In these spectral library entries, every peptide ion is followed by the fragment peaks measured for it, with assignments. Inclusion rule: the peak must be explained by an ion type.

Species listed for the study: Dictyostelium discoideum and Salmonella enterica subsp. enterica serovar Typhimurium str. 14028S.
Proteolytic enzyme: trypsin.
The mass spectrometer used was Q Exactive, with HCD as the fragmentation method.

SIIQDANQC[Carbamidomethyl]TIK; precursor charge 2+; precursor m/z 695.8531
173.128,100 [a2]
201.122,90 [b2]
949.435,76 [y8]
242.149,38 [internal IQ]
1077.490,35 [y9]
834.408,33 [y7]
1060.468,29 [y9-NH3]
147.112,26 [y1]
530.244,25 [y9-H2O(2+)]
1190.573,23 [y10]
129.102,20 [y1-H2O]
763.376,18 [y6]
521.273,16 [y4]
357.175,14 [internal IQD]
101.071,12 [imm(Q)]
649.336,11 [y5]
130.086,11 [y1-NH3]
314.206,10 [b3]
244.091,10 [internal QD]
260.195,8 [y2]
932.408,8 [y8-NH3]
361.242,7 [y3]
539.248,6 [y9(2+)]
931.424,5 [y8-H2O]
315.128,3 [internal QDA]
632.307,3 [y5-NH3]
1059.478,3 [y9-H2O]
Conf.: 99%

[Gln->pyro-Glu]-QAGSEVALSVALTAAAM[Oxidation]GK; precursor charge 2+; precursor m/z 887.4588
555.240,100 [b6]
456.171,93 [b5]
626.274,91 [b7]
438.159,74 [b5-H2O]
309.118,42 [b4-H2O]
665.323,37 [y7]
1035.537,37 [y11]
849.438,37 [y9]
493.242,35 [y5]
327.127,33 [b4]
1219.649,31 [y13]
537.227,29 [b6-H2O]
564.276,27 [y6]
1148.615,27 [y12]
739.355,27 [b8]
129.102,26 [y1-H2O]
527.244,25 [a6]
351.167,25 [y3]
785.443,16 [y9-CH4SO]
422.207,15 [y4]
778.405,14 [y8]
948.515,10 [y10]
428.175,9 [a5]
808.377,9 [b9-H2O]
201.123,9 [internal LS]
907.439,8 [b10-H2O]
299.133,8 [a4]
216.098,7 [internal AGS]
358.205,7 [y4-CH4SO]
Conf.: 99%

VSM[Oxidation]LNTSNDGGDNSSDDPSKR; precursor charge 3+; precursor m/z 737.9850
487.299,100 [y4]
883.359,48 [y17(2+)]
775.809,46 [y15(2+)]
244.152,36 [y4(2+)]
617.763,31 [y12(2+)]
826.334,29 [y16(2+)]
939.897,28 [y18(2+)]
334.141,25 [b3]
875.343,25 [y17-NH3(2+) isotope]
874.352,24 [y17-H2O(2+)]
175.119,24 [y1]
732.296,15 [y14(2+)]
874.839,15 [y17-NH3(2+)]
602.319,14 [y5]
233.131,13 [internal M[Oxidation]L-CO]
235.075,13 [internal SM[Oxidation]]
675.275,13 [y13(2+)]
301.667,11 [y5(2+)]
1234.525,11 [y12]
931.390,10 [y18-NH3(2+)]
804.378,10 [y7]
817.827,10 [y16-NH3(2+)]
891.402,9 [y8]
159.112,9 [a2]
187.106,9 [b2]
348.155,9 [internal SM[Oxidation]L]
863.387,9 [b8]
1005.436,8 [y9]
216.098,7 [internal NT]
261.126,7 [internal M[Oxidation]L]
316.132,6 [b3-H2O]
503.236,6 [y9(2+)]
Conf.: 99%

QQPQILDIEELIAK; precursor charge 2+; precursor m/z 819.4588
226.118,100 [internal QP]
239.113,56 [b2-H2O]
1381.789,53 [y12]
257.124,48 [b2]
240.097,43 [b2-NH3]
339.202,40 [internal PQI]
1043.595,38 [y9]
691.398,34 [y12(2+)]
1156.681,30 [y10]
930.510,29 [y8]
218.149,29 [y2]
567.312,22 [internal PQILD]
810.455,21 [precursor-H2O(2+)]
101.071,20 [a1]
129.102,17 [y1-H2O]
465.209,16 [b4-NH3]
147.112,14 [y1]
331.232,14 [y3]
702.398,13 [y6]
452.285,13 [internal PQIL]
815.485,11 [y7]
198.123,11 [internal QP-CO]
578.294,10 [b5-NH3]
444.315,10 [y4]
487.201,9 [internal DIEE]
682.888,9 [y12-NH3(2+)]
354.176,9 [b3]
130.086,8 [y1-NH3]
337.150,8 [b3-NH3]
680.392,7 [internal PQILDI]
573.357,7 [y5]
200.139,6 [y2-H2O]
805.413,6 [b7-H2O]
372.176,5 [internal IEE]
485.259,5 [internal IEEL]
229.129,5 [a2]
201.123,5 [y2-NH3]
690.388,5 [b6-H2O]
259.092,3 [internal EE]
746.913,3 [y13-NH3(2+)]
Conf.: 99%